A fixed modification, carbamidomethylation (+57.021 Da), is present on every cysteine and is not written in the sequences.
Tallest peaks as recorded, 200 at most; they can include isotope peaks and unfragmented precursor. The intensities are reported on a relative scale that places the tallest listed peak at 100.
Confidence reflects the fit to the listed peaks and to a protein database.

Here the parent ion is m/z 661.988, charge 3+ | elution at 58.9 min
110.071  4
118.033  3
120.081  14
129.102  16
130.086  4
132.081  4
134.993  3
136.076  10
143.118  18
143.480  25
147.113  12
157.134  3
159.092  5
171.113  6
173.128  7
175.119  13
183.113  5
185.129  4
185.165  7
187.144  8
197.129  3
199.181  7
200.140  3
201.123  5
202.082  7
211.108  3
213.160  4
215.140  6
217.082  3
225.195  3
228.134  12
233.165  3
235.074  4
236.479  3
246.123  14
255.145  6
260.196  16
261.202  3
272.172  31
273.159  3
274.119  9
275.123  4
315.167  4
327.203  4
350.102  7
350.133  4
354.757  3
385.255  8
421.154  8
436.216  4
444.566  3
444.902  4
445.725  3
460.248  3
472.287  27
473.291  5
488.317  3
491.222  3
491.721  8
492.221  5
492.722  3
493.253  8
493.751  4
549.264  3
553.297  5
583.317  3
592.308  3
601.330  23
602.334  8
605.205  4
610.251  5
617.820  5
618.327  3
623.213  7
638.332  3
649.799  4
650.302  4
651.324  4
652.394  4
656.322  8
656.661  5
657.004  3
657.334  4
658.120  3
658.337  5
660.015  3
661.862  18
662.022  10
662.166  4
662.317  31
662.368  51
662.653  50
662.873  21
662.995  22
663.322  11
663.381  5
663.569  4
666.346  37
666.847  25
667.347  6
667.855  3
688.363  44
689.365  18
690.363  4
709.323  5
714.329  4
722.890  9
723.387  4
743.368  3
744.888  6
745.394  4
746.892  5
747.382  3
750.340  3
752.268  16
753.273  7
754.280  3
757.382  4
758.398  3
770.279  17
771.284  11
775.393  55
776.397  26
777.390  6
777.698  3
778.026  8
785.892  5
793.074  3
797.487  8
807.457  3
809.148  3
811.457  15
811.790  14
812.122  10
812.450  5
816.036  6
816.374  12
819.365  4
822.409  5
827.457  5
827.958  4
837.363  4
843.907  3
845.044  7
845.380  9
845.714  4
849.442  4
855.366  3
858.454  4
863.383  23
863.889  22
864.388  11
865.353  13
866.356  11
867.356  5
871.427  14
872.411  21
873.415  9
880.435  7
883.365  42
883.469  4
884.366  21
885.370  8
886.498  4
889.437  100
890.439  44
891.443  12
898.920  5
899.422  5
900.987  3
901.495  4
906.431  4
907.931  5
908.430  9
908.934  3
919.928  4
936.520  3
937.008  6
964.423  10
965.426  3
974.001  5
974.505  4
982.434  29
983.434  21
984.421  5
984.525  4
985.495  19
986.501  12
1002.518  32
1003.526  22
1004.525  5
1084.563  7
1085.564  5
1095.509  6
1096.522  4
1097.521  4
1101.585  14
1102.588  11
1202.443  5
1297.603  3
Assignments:
y(1)+ +R 175.119
y(2)+ +P 272.172
y(3)+ +L 385.255
y(4)+ +S 472.287
y(5)+ +E 601.330
y(6)+ +S 688.363
y(7)+ +S 775.393
y(8)+ +N 889.437
y(9)+ +L 1002.518
y(10)+ +V 1101.585
b(2)+ +SW 274.119
b(3)+ +M[+15.9949] 421.154
b(5)+ +SD 623.213
b(6)+ +F 770.279
b(7)+ +I 883.365
b(8)+ +V 982.434
b(9)+ +L 1095.509
y(2)-NH3+ 255.145
y(4)-NH3++ 228.134
y(5)-H2O+ 583.317
y(7)-H2O+ 757.382
y(8)-H2O+ 871.427
y(8)-NH3+ 872.411
y(8)-H2O++ 436.216
y(9)-NH3+ 985.495
y(9)-NH3++ 493.253
y(10)-NH3+ 1084.563
b(5)-H2O+ 605.205
b(6)-H2O+ 752.268
b(7)-CH4SO+ 819.365
b(7)-H2O+ 865.353
b(8)-H2O+ 964.423
a(2)+ 246.123
a(7)+ 855.366
int SL-CO 173.128
int SL-H2O 183.113
int IV-CO 185.165
int SL 201.123
int NS 202.082
int IV 213.160
int SE 217.082
int M[+15.9949]S 235.074
int LNS 315.167
int VLN 327.203
int M[+15.9949]SD 350.102
int SDF 350.133
immonium F 120.081
immonium W 159.092
y(4)+ isotope 473.291
y(9)-NH3++ isotope 493.751
y(5)+ isotope 602.334
y(6)+ isotope 689.365
y(6)+ 2nd isotope 690.363
b(6)-H2O+ isotope 753.273
b(6)-H2O+ 2nd isotope 754.280
b(6)+ isotope 771.284
y(7)+ isotope 776.397
b(7)-H2O+ isotope 866.356
b(7)-H2O+ 2nd isotope 867.356
y(8)-NH3+ isotope 873.415
b(7)+ isotope 884.366
b(7)+ 2nd isotope 885.370
y(8)+ isotope 890.439
y(8)+ 2nd isotope 891.443
b(8)-H2O+ isotope 965.426
b(8)+ isotope 983.434
y(9)-NH3+ isotope 986.501
y(9)+ isotope 1003.526
y(9)+ 2nd isotope 1004.525
y(10)-NH3+ isotope 1085.564
y(10)+ isotope 1102.588
Proposed peptide: SWM[+15.9949]SDFIVLNSSESLPR (99%)
Intensity explained: 51% | Bond coverage: 14 of 16 | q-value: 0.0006 | Taxon: Caenorhabditis elegans | Measured neutral mass: 1982.942 Da | Stretches of unproven order: S1-W2, S4-D5

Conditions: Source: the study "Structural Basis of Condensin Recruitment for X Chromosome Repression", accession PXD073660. Organism(s): Caenorhabditis elegans. Recorded for this sample: treatment: BS3 cross-linking; dose: 0.5 mM BS3; extract: in-gel trypsin digest of cross-linked bands. Proteolytic enzyme: trypsin. Instrument for these spectra: Orbitrap Ascend.